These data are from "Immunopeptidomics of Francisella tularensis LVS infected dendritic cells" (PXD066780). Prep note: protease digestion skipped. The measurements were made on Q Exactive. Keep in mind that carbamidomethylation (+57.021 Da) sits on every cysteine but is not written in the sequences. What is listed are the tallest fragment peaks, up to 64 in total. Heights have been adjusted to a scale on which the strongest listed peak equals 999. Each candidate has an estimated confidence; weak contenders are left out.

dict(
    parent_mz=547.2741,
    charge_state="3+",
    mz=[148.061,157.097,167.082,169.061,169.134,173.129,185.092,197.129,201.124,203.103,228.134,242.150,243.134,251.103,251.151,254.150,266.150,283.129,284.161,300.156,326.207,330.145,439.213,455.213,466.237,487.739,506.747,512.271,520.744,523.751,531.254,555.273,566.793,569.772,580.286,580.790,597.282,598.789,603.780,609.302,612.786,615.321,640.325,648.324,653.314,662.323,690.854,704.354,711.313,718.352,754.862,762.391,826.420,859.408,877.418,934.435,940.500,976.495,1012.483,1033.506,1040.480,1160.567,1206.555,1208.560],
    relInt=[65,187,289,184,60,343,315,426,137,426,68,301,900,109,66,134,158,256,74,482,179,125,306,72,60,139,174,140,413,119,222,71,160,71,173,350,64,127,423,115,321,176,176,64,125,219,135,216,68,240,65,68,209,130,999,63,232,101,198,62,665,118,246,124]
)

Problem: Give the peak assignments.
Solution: 615.32 is b5 | 762.39 is b6 | 877.42 is b7 | 439.21 is b7^2 | 1040.48 is b8 | 520.74 is b8^2 | 612.79 is b10^2 | 662.32 is b11^2 | 754.86 is b13^2 | 242.15 is y2-H2O | 243.13 is y2-NH3 | 300.16 is y3-NH3 | 859.41 is b7-H2O | 1206.56 is b10-H2O | 603.78 is b10-H2O^2 | 653.31 is b11-H2O^2 | 1012.48 is a8 | 157.10 is internal VG | 167.08 is internal PS-H2O | 185.09 is internal PS | 266.15 is internal PSV-H2O | 284.16 is internal PSV

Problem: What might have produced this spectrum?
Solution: KRSNEFDYPSVGQL
Reliability: almost certain
Other contenders: n/a

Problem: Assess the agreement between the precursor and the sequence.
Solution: The theoretical value, m/z 547.2740, yields a relative error of +0.2 ppm.

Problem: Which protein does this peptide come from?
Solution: Integrin beta-2 (Itgb2, P11835, Mus musculus), residues 295 to 308.